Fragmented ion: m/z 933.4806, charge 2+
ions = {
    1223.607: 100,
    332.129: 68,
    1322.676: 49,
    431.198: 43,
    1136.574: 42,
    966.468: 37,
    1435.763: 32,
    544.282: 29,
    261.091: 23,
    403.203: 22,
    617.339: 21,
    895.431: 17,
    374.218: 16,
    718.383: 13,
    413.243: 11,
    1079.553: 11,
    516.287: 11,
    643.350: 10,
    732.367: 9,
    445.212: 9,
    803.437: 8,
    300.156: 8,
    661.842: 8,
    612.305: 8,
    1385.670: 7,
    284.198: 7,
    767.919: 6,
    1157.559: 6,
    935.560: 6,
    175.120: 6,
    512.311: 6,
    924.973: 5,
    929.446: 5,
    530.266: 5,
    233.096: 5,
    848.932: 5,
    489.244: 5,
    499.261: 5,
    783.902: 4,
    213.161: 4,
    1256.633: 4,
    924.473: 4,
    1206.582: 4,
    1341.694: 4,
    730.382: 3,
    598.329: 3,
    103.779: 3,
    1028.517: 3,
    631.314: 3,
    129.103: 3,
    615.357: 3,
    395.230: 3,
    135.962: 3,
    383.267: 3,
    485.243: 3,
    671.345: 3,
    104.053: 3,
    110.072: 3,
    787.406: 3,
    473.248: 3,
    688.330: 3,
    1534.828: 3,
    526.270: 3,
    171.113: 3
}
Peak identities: immonium M = 104.05; internal AV = 171.11; y1 = 175.12; internal VL = 213.16; a2 = 233.10; b2 = 261.09; internal AVL = 284.20; internal EAV = 300.16; b3 = 332.13; y3 = 374.22; internal AVLV = 383.27; a4 = 403.20; internal EAVL = 413.24; b4 = 431.20; y4 = 489.24; a5 = 516.29; b5-H2O = 526.27; b5 = 544.28; y11++ = 612.31; a6 = 615.36; y5 = 617.34; b6 = 643.35; y12++ = 661.84; y13++ = 718.38; b7 = 730.38; y6 = 732.37; y14++ = 767.92; b8 = 787.41; y15++ = 803.44; y7 = 895.43; p-H2O++ = 924.47; p-NH3++ = 924.97; y8 = 966.47; y9 = 1079.55; y10 = 1136.57; y11-NH3 = 1206.58; y11 = 1223.61; y12 = 1322.68; y13 = 1435.76; y14 = 1534.83
Candidate peptides:
  MEAVLVSGIAYDKDQAR, probability 99%
Calculated mass: 1864.9353 Da
Intensity explained: 87%
Bonds covered: 14 of 16
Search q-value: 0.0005
Source protein: Aspartokinase (DVU_1913, Q72AS8)
Residues: 247-263
Specificity: one end was not made by the enzyme
Order not fixed by the main ion series: M1-E2, Q15-A16

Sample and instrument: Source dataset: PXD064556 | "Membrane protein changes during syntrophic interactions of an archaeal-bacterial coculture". Species in the dataset: Nitratidesulfovibrio vulgaris str. Hildenborough and Methanococcus maripaludis S2. The digesting enzyme was trypsin. Instrument: Orbitrap Exploris 480, HCD.